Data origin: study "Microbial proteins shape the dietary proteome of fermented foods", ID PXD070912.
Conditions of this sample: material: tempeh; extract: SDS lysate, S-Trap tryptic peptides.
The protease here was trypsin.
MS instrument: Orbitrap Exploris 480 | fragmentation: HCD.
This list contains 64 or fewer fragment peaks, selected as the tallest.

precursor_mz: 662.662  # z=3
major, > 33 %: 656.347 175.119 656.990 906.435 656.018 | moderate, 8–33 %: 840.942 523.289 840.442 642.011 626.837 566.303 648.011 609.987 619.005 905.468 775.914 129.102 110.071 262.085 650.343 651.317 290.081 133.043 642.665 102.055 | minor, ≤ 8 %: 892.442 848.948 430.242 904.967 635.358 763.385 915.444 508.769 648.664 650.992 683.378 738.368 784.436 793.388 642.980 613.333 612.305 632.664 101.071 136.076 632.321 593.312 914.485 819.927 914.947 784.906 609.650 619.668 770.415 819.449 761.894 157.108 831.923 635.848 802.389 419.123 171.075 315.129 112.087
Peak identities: 175.12: y1; 763.39: y6; 508.77: y8++; 635.36: y10++; 784.44: y13++; 523.29: y13+++; 848.95: y14++; 566.30: y14+++; 290.08: b2; 419.12: b3; 612.31: b10++; 793.39: b13++; 906.44: b15++; 157.11: y1-H2O; 626.84: y10-NH3++; 683.38: y11-NH3++; 775.91: y13-NH3++; 840.44: y14-NH3++; 904.97: y15-NH3++; 133.04: a1; 262.09: a2; 656.99: precursor-NH3+++; 315.13: int EGQ; 101.07: imm. Q; 102.06: imm. E; 110.07: imm. H; 112.09: imm. R-NH3; 840.94: y14-NH3++ iso1; 905.47: y15-NH3++ iso1
Top hit: C[Carbamidomethyl]EEGQIPRPRPQHPER
How sure: 0.75
Measured neutral mass: 1984.964 Da